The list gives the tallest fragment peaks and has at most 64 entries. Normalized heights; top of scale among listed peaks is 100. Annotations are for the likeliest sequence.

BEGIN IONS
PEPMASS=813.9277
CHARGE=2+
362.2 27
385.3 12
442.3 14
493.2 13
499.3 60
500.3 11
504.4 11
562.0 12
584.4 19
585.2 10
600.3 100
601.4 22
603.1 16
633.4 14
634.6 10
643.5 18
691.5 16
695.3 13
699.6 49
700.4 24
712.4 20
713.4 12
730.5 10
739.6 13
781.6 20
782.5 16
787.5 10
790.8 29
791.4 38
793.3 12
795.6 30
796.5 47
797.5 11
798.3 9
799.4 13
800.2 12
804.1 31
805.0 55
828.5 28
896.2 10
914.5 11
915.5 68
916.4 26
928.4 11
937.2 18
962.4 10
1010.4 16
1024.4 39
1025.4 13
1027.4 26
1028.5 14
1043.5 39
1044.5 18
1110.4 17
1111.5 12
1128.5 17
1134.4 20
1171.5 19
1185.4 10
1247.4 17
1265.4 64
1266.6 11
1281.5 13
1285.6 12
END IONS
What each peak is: 385.3 = y3, 442.3 = y4, 499.3 = y5, 600.3 = y6, 699.6 = y7, 828.5 = y8, 915.5 = y9, 1043.5 = y10, 1171.5 = y11, 1285.6 = y12, 643.5 = y12++, 584.4 = b5, 712.4 = b6, 799.4 = b7, 928.4 = b8, 1027.4 = b9, 1128.5 = b10, 1185.4 = b11, 695.3 = b6-NH3, 805.0 = parent-H2O++, 500.3 = y5 M+1, 601.4 = y6 M+1, 700.4 = y7 M+1, 713.4 = b6 M+1, 916.4 = y9 M+1, 1028.5 = b9 M+1, 1044.5 = y10 M+1
Rank 1: IDINQQSEVTGGPLR (0.99)
Modifications: none | Elemental formula: C68H115N21O25 | Monoisotopic mass: 1625.8373 Da | Precursor error: +2.2 ppm | Explained intensity: 52% | Bond coverage: 10 of 14 | Order not shown by the fragments: I1-I3, P13-R15

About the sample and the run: The sample comes from Magallana gigas. Recorded for this sample: material: gill mitochondria; extract: phosphoprotein-enriched mitochondrial proteins. The peptides result from digestion with trypsin. MS2 resolution: low (0.5 m/z tolerance).